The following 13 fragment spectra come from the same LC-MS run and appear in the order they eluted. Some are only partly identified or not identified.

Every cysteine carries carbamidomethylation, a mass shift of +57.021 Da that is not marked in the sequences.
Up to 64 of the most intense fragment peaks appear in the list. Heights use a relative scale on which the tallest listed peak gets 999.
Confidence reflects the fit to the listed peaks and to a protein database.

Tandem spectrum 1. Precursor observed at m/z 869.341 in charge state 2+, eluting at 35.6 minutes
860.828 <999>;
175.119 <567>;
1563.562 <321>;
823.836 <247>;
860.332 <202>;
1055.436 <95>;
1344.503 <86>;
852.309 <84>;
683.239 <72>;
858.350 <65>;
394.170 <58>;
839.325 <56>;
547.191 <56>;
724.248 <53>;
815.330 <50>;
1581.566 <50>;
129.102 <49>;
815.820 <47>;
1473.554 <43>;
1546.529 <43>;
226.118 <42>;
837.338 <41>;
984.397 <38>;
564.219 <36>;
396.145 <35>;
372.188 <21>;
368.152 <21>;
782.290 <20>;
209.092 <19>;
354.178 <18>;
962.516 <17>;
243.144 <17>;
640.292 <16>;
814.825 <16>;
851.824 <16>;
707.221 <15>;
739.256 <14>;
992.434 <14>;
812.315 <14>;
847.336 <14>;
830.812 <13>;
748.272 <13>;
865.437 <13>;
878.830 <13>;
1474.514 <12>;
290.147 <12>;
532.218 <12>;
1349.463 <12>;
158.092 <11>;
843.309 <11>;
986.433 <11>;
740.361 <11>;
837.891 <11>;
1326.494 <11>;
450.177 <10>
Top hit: NKECEAFICNCDR, carrying a sodium ion in place of a proton (+21.982 Da) at an undetermined site
Chance of being right: 90%
Runners-up: -
Marked peaks: y1+ (175.119), y2+ (290.147), y3+ (450.177), y4+ (564.219), y5+ (724.248), y6+ (837.338), y7+ (984.397), y8+ (1055.436), y10+ (1344.503), y11++ (748.272), y12++ (812.315), b2+ (243.144), b3+ (394.170), b5+ (683.239), b12+ (1563.562), b12++ (782.290), y1-NH3+ (158.092), y4-NH3+ (547.191), y5-NH3+ (707.221), y10-H2O+ (1326.494), y11-H2O++ (739.256), b2-NH3+ (226.118), b12-NH3+ (1546.529), prec-H2O++ (860.332), prec-NH3++ (860.828)

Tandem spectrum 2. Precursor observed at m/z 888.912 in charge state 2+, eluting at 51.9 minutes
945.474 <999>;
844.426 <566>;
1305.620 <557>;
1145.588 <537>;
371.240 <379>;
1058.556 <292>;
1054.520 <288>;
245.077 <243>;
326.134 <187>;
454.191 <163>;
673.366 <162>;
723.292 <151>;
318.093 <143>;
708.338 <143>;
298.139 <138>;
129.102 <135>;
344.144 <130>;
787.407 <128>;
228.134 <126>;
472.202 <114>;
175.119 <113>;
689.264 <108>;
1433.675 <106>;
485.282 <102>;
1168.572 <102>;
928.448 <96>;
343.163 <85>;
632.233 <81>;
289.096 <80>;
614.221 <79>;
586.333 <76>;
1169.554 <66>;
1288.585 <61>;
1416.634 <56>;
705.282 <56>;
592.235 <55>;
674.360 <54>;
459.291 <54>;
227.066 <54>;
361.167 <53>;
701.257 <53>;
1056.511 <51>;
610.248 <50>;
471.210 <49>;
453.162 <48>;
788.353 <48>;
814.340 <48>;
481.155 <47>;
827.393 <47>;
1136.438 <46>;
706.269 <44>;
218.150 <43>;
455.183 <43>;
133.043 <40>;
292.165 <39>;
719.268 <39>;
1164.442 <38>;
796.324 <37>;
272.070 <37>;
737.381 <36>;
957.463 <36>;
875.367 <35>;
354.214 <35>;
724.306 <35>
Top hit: SDDYKNPGYYDIQAK
Chance of being right: 90%
Runners-up: -
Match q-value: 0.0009
Marked peaks: y2+ (218.150), y4+ (459.291), y6+ (737.381), y8+ (957.463), y9+ (1054.520), y10+ (1168.572), b3+ (318.093), b4+ (481.155), b6+ (723.292), y1-H2O+ (129.102), b6-H2O+ (705.282), b6-NH3+ (706.269), a4+ (453.162)

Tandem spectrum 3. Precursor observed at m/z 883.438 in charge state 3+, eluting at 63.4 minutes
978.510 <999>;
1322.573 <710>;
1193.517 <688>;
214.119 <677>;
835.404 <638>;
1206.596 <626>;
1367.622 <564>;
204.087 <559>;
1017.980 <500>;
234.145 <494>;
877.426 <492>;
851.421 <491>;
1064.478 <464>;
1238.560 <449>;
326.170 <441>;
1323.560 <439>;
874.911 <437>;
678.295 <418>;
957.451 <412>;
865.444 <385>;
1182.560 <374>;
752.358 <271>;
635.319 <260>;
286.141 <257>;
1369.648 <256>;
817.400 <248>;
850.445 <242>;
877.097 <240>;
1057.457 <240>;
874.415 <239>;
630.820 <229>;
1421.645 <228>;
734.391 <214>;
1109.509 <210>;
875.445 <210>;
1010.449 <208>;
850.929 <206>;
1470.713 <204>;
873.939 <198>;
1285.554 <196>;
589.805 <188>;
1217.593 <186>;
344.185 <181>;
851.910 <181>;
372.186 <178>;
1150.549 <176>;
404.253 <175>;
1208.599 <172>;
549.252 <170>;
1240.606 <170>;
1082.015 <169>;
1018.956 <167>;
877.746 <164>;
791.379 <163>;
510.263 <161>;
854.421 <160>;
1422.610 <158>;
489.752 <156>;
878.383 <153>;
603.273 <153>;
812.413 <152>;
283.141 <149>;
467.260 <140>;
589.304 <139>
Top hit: AAAASLKPGDHGTTYGGNPFVCAAVSK isolated at M+1
Chance of being right: 99%
Runners-up: -
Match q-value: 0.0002
Marked peaks: y2+ (234.145), y4+ (404.253), y6+ (635.319), y7+ (734.391), y9+ (978.510), y9++ (489.752), y12+ (1206.596), y13+ (1369.648), y14+ (1470.713), y20++ (1017.980), y21++ (1082.015), y24++ (1217.593), b3+ (214.119), b5+ (372.186), b11++ (510.263), b13++ (589.304), b18++ (835.404), b20++ (957.451), y17-H2O++ (874.415), y24-H2O++ (1208.599), b6-H2O+ (467.260), b10-NH3+ (865.444), b14-H2O++ (630.820), b19-H2O++ (874.911), prec-H2O+++ (877.097), prec-NH3+++ (877.426), b13++ iso1 (589.805)

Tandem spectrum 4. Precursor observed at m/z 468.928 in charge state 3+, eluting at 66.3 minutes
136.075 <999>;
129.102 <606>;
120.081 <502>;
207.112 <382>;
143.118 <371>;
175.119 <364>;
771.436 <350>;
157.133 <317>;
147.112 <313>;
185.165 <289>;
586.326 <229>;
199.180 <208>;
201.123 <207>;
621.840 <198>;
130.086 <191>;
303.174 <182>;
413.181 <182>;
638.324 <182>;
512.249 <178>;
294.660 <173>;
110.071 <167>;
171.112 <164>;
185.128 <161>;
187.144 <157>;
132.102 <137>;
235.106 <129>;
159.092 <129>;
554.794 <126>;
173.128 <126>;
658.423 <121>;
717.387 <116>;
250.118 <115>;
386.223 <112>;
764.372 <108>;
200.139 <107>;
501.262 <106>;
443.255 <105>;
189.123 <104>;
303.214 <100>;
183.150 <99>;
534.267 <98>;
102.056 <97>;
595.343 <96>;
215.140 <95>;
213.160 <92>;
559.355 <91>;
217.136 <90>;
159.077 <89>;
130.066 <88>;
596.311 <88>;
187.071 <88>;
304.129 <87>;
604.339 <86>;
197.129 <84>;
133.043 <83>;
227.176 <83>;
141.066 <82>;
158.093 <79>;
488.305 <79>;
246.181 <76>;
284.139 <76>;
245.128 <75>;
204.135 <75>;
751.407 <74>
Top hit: unassigned

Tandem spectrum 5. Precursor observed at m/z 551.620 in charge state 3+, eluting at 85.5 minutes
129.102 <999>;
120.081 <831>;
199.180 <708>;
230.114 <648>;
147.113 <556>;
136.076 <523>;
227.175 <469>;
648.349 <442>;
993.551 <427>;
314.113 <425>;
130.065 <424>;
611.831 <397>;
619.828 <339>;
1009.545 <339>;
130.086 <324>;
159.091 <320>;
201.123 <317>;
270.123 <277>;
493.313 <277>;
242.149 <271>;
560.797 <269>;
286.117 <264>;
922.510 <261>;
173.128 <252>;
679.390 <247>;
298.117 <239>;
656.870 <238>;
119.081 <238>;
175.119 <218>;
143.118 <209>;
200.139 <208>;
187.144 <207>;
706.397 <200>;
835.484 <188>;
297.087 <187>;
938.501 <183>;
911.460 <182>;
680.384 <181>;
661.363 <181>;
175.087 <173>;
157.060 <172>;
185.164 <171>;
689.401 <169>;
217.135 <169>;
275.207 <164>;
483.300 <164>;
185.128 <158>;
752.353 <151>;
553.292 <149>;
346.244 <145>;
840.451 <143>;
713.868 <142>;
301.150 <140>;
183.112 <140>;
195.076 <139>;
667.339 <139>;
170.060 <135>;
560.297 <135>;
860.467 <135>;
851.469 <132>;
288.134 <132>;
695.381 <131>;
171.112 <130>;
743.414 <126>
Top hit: EW[+15.9949]VTQASGVWFAKK
Chance of being right: 75%
Runners-up: -
Marked peaks: y1+ (147.113), y2+ (275.207), y3+ (346.244), y4+ (493.313), y5+ (679.390), y7+ (835.484), y8+ (922.510), y9+ (993.551), y11++ (611.831), y12++ (661.363), y1-H2O+ (129.102), y1-NH3+ (130.086), b2-H2O+ (314.113), int(TQA) (301.150), imm(F) (120.081), imm(W) (159.091)

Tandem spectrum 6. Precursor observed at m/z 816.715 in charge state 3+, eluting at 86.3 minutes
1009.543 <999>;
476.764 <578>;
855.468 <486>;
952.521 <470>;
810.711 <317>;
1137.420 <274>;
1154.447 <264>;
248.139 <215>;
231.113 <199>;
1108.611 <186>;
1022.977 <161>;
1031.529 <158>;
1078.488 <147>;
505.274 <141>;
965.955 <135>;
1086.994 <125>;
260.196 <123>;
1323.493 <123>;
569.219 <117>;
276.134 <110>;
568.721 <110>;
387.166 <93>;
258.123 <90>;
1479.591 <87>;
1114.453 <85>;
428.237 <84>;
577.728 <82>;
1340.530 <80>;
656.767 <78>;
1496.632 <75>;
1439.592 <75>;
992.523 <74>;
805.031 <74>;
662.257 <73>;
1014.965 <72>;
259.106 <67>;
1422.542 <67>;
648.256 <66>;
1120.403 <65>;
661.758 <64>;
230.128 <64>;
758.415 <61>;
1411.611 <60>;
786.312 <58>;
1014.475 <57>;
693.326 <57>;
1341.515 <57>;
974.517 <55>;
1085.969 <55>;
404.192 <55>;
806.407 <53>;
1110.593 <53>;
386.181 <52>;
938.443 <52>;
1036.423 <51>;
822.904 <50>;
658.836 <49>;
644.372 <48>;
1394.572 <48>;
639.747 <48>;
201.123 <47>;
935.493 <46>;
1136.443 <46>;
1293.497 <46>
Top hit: QFQNGNDVNDWVGPPNNNGVIK, carrying a sodium ion in place of a proton (+21.982 Da) at an undetermined site
Chance of being right: 90%
Runners-up: -
Marked peaks: y2+ (260.196), y6+ (644.372), y7+ (758.415), y8+ (855.468), y8++ (428.237), y9+ (952.521), y9++ (476.764), y10+ (1009.543), y10++ (505.274), y11+ (1108.611), y15++ (822.904), y18++ (965.955), y19++ (1022.977), b2+ (276.134), b3+ (404.192), b10+ (1154.447), b11+ (1340.530), b12+ (1439.592), y9-NH3+ (935.493), y10-NH3+ (992.523), y20-NH3++ (1078.488), b2-H2O+ (258.123), b2-NH3+ (259.106), b3-H2O+ (386.181), b3-NH3+ (387.166), b7-H2O+ (786.312), b10-H2O+ (1136.443), b10-NH3+ (1137.420), b11-NH3+ (1323.493), b13-NH3+ (1479.591), a2+ (248.139), prec-H2O+++ (810.711)

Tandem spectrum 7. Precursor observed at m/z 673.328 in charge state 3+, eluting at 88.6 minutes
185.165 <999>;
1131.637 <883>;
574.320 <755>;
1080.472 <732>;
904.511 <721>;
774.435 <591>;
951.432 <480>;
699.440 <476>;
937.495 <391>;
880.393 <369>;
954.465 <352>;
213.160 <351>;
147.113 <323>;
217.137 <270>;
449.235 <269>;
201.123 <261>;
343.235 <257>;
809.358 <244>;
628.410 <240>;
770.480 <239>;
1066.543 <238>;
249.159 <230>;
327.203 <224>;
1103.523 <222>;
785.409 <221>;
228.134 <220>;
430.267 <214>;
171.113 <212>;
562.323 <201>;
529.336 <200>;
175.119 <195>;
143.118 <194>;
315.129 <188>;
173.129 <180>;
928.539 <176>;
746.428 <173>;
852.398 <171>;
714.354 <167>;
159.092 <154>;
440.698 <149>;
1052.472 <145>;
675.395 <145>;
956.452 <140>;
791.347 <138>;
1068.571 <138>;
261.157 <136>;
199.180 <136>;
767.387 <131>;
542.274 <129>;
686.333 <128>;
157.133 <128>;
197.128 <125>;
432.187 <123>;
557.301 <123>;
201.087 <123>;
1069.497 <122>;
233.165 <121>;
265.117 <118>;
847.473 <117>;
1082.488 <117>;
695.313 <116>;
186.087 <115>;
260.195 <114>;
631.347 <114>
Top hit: EFRFDNAAEYTVGQEIK isolated at M+1
Chance of being right: 99%
Runners-up: -
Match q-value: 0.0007
Marked peaks: y1+ (147.113), y2+ (260.195), y5+ (574.320), y7+ (774.435), y8+ (937.495), y9+ (1066.543), b5+ (695.313), b6+ (809.358), b7+ (880.393), b7++ (440.698), b8+ (951.432), b9+ (1080.472), b6-H2O+ (791.347), b7-NH3++ (432.187), a7+ (852.398), a9+ (1052.472), int(GQE) (315.129)

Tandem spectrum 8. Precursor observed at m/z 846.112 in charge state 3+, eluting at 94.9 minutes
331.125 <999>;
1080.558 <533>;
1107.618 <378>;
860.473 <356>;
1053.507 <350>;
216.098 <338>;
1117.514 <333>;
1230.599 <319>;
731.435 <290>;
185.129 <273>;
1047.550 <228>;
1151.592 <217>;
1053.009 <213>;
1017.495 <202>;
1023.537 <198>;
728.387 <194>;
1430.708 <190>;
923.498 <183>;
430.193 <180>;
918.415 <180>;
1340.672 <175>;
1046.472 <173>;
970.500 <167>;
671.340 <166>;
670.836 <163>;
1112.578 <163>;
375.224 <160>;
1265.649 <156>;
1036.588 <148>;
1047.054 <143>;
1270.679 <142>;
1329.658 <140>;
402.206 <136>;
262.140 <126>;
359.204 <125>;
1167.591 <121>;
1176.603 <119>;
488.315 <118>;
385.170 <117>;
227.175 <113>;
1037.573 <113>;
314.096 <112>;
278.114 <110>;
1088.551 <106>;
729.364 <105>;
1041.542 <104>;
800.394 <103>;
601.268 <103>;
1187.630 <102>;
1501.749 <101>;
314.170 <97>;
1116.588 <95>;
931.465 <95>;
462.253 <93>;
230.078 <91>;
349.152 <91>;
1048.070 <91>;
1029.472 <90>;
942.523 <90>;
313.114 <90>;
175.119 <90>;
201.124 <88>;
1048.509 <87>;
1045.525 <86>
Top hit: ALEEPVRQIAYNAGYEGSVIIDK isolated at M+1
Chance of being right: 99%
Runners-up: -
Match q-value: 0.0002
Marked peaks: y2+ (262.140), y3+ (375.224), y4+ (488.315), y7+ (731.435), y8+ (860.473), y9+ (1023.537), y10+ (1080.558), y11+ (1151.592), y12+ (1265.649), y19++ (1047.054), b2+ (185.129), b3+ (314.170), b8+ (923.498), b8++ (462.253), b9+ (1036.588), b10+ (1107.618), b11+ (1270.679), b13++ (728.387), b17++ (931.465), y21-NH3++ (1167.591), int(AYN) (349.152), y19++ iso1 (1047.550)

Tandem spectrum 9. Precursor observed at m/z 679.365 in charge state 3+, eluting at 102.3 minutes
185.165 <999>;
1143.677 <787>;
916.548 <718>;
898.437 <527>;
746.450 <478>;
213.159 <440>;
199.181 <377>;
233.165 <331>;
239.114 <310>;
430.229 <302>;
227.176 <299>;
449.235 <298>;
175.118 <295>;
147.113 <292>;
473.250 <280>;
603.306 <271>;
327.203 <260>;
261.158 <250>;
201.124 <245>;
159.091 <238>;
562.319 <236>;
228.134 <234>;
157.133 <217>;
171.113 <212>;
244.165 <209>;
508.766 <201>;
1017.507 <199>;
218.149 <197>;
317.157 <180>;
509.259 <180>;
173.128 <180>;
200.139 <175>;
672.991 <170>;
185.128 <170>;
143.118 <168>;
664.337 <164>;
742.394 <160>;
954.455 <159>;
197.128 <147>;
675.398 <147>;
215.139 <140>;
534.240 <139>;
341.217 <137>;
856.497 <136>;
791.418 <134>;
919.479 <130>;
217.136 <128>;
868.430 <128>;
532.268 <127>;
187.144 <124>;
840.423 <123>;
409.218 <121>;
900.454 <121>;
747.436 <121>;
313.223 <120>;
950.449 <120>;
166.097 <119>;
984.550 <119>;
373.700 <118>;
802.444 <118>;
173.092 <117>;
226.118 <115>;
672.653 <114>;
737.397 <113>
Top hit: HTASHVLAQAVQTLFPDAK isolated at M+2
Chance of being right: 98%
Runners-up: -
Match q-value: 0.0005
Marked peaks: y1+ (147.113), y2+ (218.149), y4+ (430.229), y8+ (919.479), b2+ (239.114), b5+ (534.240), b6++ (317.157), b7++ (373.700), b8++ (409.218), b9++ (473.250), b10++ (508.766), y2-H2O+ (200.139), y2-NH3+ (201.124), b13-NH3++ (664.337), b17-NH3++ (900.454)

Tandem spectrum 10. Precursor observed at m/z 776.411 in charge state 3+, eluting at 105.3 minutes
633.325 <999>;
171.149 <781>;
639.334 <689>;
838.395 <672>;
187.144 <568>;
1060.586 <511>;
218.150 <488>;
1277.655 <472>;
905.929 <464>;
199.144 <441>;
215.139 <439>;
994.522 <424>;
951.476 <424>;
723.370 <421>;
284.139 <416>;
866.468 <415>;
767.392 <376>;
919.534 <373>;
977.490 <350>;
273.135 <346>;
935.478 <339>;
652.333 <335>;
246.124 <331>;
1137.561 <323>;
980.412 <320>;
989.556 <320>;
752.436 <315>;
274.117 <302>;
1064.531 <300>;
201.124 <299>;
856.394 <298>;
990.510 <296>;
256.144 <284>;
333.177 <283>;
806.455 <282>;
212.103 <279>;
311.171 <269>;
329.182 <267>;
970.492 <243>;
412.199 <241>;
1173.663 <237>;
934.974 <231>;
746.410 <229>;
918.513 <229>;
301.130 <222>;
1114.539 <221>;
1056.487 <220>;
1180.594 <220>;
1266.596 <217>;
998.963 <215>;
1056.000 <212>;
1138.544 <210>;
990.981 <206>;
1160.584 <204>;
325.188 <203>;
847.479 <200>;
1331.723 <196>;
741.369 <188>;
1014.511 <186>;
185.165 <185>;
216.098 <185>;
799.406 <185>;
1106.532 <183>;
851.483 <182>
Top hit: VVTSAGTDTYSAIAAAMSSLKGPK isolated at M+1
Chance of being right: 90%
Runners-up: -
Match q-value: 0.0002
Marked peaks: y8+ (847.479), y9+ (918.513), y10+ (989.556), y11+ (1060.586), y12+ (1173.663), y14+ (1331.723), y19++ (934.974), y20++ (970.492), y22++ (1064.531), b2+ (199.144), b13+ (1266.596), y22-NH3++ (1056.000), a2+ (171.149), y19++ iso1 (935.478)

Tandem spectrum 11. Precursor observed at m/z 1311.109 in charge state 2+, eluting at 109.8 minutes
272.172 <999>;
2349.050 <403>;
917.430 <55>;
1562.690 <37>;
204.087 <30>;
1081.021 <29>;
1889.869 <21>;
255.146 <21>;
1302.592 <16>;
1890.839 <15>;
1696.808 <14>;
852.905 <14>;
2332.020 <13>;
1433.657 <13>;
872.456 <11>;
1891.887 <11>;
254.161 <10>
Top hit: IACDLVDEGMRTEEEAVAMIDPR isolated at M+1
Chance of being right: 60%
Runners-up: -
Marked peaks: y2+ (272.172), y8+ (872.456), y15++ (852.905), y16++ (917.430), y19++ (1081.021), b21+ (2349.050), y2-H2O+ (254.161), y2-NH3+ (255.146), b21-NH3+ (2332.020)

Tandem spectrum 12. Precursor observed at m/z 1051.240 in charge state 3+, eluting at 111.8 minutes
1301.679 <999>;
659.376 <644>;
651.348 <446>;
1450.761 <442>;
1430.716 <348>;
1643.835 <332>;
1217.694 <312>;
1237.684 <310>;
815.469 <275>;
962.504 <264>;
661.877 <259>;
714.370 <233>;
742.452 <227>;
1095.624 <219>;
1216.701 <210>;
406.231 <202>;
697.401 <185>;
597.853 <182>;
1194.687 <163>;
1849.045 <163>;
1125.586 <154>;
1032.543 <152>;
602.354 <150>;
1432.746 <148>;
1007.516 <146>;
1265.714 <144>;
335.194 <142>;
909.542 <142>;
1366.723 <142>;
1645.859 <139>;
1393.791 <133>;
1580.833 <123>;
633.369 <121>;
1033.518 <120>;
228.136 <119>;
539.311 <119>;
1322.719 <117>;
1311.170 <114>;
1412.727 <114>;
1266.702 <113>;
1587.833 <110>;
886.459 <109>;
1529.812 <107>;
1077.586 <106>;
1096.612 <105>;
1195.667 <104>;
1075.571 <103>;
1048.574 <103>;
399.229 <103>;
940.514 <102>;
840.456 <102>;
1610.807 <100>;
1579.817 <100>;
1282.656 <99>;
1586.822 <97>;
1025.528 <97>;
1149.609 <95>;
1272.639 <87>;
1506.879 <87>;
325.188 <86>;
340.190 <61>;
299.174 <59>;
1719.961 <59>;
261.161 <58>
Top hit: ELGVKPLATWVAGALGGVEPEIM[+15.9949]GVGPVASTK isolated at M+2
Chance of being right: 98%
Runners-up: -
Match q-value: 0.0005
Marked peaks: y3+ (335.194), y4+ (406.231), y6+ (602.354), y7+ (659.376), y9+ (815.469), y10+ (962.504), y11+ (1075.571), y13+ (1301.679), y13++ (651.348), y14+ (1430.716), y15+ (1529.812), y16+ (1586.822), y17+ (1643.835), b4+ (399.229), b9+ (909.542), b10+ (1095.624), b11+ (1194.687), b11++ (597.853), b12+ (1265.714), b12++ (633.369), b13++ (661.877), b14+ (1393.791), b14++ (697.401), b15+ (1506.879), b18+ (1719.961), b19+ (1849.045), y14-CH4SO+ (1366.723), y14-H2O+ (1412.727), b10-H2O++ (539.311), b25-NH3++ (1237.684), int(VAG) (228.136), int(VAGA) (299.174), int(GPVA) (325.188), int(PEI) (340.190), y16+ iso1 (1587.833)

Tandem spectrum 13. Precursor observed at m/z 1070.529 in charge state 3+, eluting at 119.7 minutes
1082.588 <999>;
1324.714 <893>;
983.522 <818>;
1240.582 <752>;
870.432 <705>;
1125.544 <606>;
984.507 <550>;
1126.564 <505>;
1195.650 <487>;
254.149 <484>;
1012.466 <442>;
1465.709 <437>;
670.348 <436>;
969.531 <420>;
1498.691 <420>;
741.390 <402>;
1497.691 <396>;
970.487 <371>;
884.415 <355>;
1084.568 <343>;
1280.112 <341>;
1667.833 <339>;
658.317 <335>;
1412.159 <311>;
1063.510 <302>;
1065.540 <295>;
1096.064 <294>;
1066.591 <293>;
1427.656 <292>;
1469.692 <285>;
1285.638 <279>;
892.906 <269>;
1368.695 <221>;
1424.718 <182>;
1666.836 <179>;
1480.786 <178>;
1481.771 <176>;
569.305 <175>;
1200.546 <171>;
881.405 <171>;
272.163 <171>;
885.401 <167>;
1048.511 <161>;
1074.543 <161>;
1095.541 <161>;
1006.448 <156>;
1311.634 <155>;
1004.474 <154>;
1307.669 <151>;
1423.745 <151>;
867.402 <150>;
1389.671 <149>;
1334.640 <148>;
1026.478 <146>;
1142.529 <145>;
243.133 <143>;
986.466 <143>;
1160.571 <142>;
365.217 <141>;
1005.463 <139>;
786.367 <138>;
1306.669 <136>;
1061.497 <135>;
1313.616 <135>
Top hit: VSAERDPEQIDWANDGVEIVLEATGFFAK isolated at M+3
Chance of being right: 99%
Runners-up: -
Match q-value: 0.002
Marked peaks: y3+ (365.217), y5+ (569.305), y6+ (670.348), y7+ (741.390), y8+ (870.432), y9+ (983.522), y10+ (1082.588), y11+ (1195.650), y12+ (1324.714), y14+ (1480.786), b6+ (658.317), b8+ (884.415), b9+ (1012.466), b10+ (1125.544), b11+ (1240.582), b13+ (1497.691), b18++ (1006.448), y10-NH3+ (1065.540), y12-NH3+ (1307.669), b21-NH3++ (1160.571), a13+ (1469.692), prec-H2O+++ (1063.510), int(EI) (243.133), b13+ iso1 (1498.691)

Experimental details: The sample was digested using trypsin.